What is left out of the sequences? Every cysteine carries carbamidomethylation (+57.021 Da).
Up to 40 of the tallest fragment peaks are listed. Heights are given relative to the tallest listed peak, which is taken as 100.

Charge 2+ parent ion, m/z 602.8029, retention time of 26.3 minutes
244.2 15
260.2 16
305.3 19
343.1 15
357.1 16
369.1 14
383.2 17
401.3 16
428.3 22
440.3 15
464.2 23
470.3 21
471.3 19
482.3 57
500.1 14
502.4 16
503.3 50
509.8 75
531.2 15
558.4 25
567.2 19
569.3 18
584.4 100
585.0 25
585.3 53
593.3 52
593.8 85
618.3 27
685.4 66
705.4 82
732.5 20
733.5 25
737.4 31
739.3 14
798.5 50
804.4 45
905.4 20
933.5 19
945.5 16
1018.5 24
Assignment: SVGYLSQTHGR
Confidence: very strong, 99%
Competing matches: -
Molecular formula: C51H81N17O17
Calculated monoisotopic mass: 1203.5996 Da
Mass error: -7.0 ppm
Explained intensity: 30%
Cleavages seen: 6 of 10
Observed mass: 1203.591 Da
Residues the ladder does not order: S1-V2, S6-Q7, H9-R11
Fragment matches:
244.2: b3
343.1: y6²⁺
369.1: y3
470.3: y4
502.4: b5-H2O
509.8: y9²⁺
593.8: p-H2O²⁺
685.4: y6
798.5: y7
1018.5: y9

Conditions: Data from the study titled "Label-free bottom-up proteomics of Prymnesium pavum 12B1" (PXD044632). Biological source: Prymnesium parvum. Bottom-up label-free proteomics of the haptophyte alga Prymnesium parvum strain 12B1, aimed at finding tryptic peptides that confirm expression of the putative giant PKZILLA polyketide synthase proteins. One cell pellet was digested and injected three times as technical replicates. Sample details: strain: 12B1; material: lyophilized cell pellet; extract: tryptic peptides (urea/SDS lysate). Proteolysis: trypsin. Instrument = Orbitrap Fusion; fragmentation = CID. Fragments were measured at unit resolution, so match them within 0.5 m/z.